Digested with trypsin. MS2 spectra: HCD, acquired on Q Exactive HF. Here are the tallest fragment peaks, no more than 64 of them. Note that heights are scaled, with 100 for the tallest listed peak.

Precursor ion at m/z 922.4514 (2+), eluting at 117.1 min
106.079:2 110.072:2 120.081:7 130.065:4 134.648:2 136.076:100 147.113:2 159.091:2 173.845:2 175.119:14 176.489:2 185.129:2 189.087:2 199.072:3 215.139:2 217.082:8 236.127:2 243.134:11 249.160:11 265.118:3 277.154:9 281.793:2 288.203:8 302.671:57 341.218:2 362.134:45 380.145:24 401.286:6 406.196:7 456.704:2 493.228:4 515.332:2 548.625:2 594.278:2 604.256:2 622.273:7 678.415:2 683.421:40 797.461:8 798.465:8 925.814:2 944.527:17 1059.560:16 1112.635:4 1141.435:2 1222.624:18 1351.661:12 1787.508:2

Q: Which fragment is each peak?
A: 175.119 y1 +R | 288.203 y2 +I | 401.286 y3 +L | 515.332 y4 +N | 683.421 y6 +PA | 797.461 y7 +N | 944.527 y8 +F | 1059.560 y9 +D | 1222.624 y10 +Y | 1351.661 y11 +E | 217.082 b2 +DT | 380.145 b3 +Y | 493.228 b4 +L | 622.273 b5 +E | 199.072 b2-H2O | 362.134 b3-H2O | 604.256 b5-H2O | 189.087 a2 | 594.278 a5 | 215.139 int LE-CO | 243.134 int LE | 249.160 int YL-CO | 265.118 int TY | 277.154 int YL | 341.218 int NLI | 406.196 int YLE | 120.081 F immonium | 136.076 Y immonium | 798.465 y7 iso1

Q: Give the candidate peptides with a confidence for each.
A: DTYLEYDFNPANLIR - 99%